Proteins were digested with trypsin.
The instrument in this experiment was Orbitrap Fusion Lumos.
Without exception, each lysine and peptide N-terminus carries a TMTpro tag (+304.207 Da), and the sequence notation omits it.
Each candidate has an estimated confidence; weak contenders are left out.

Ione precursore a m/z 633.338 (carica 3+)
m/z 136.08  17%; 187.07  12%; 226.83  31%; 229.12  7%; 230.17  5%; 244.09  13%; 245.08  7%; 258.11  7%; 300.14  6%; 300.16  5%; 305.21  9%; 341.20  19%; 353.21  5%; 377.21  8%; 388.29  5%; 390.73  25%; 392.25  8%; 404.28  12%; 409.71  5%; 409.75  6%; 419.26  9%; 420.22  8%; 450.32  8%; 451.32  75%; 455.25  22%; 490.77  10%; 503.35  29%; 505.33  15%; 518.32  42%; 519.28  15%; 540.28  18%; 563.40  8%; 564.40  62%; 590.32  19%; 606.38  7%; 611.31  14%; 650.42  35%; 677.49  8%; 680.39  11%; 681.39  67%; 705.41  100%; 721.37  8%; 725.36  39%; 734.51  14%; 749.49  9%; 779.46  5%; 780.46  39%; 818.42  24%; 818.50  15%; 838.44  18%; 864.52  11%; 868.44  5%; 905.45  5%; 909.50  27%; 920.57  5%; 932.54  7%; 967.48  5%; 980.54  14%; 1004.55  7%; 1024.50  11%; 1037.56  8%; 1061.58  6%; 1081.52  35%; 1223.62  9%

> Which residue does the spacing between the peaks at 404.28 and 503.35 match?
The step is 99.07; valine (V) has residue mass 99.07 and matches it.

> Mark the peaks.
| m/z | ion |
|---|---|
| 305.21 | tag ion |
| 404.28 | b(1) |
| 409.71 | y(8)++ |
| 420.22 | y(4) |
| 503.35 | b(2) |
| 519.28 | y(5) |
| 590.32 | y(6) |
| 650.42 | b(3) |
| 721.37 | y(7) |
| 749.49 | b(4) |
| 818.42 | y(8) |
| 864.52 | b(5) |
| 905.45 | y(9) |

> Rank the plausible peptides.
1. VVFVDESPMAVASSR, 99%
Apparently also in the isolation window: NVYVEAGEGLLK, 3+, precursor 634.04. Ions: y(1) 451.32, b(2) 518.32, y(2) 564.40, y(3) 677.49, b(3) 681.39, y(4) 734.51, b(4) 780.46, b(5) 909.50, y(6) 920.57, b(6) 980.54, b(7) 1037.56, b(9) 1223.62